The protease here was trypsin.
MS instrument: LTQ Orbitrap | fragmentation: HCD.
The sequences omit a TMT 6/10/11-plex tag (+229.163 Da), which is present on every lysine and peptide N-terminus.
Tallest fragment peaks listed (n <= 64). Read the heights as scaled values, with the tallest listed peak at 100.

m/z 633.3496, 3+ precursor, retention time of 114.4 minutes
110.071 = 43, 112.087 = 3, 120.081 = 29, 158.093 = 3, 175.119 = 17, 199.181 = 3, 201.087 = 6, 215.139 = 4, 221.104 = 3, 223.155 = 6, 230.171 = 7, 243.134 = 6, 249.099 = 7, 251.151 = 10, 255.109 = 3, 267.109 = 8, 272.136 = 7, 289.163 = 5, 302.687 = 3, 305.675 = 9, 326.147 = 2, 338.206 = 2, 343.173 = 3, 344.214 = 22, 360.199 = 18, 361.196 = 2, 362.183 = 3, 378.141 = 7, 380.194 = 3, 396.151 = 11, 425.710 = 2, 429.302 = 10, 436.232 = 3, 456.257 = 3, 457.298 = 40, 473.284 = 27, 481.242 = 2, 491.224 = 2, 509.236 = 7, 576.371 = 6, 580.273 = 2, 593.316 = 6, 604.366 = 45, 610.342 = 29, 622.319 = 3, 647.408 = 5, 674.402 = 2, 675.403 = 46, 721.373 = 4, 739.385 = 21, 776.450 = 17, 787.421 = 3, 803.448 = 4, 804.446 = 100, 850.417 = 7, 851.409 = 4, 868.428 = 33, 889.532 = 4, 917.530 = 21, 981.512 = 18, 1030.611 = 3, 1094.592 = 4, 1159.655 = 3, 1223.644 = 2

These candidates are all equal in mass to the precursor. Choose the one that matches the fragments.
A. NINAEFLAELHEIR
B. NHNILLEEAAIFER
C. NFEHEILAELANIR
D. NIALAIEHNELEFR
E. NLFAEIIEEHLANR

Option: E; peptide: NLFAEIIEEHLANR.

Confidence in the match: 99%
Assigned peaks:
110.07 Imm-H
112.09 Imm-R-NH3
120.08 Imm-F
158.09 y1-NH3
175.12 y1
201.09 internal AE
215.14 internal EI-CO
223.16 internal HL-CO
230.17 whole tag
243.13 internal EI
249.10 internal EH-H2O
251.15 internal HL
267.11 internal EH
272.14 y2-NH3
289.16 y2
305.68 y5^2
343.17 y3-NH3
344.21 b1
360.20 y3
362.18 internal EHL-H2O
378.14 internal EEH-H2O
380.19 internal EHL
396.15 internal EEH
425.71 y7-H2O^2
429.30 a2
436.23 internal HLAN
456.26 y4-NH3
457.30 b2
473.28 y4
509.24 internal IEEH
576.37 a3
593.32 y5-NH3
604.37 b3
610.34 y5
647.41 a4
675.40 b4
721.37 y12^2
739.39 y6
776.45 a5
787.42 b5-NH3
804.45 b5
850.42 y7-H2O
851.41 y7-NH3
868.43 y7
889.53 a6
917.53 b6
981.51 y8
1030.61 b7
1094.59 y9
1159.66 b8
1223.64 y10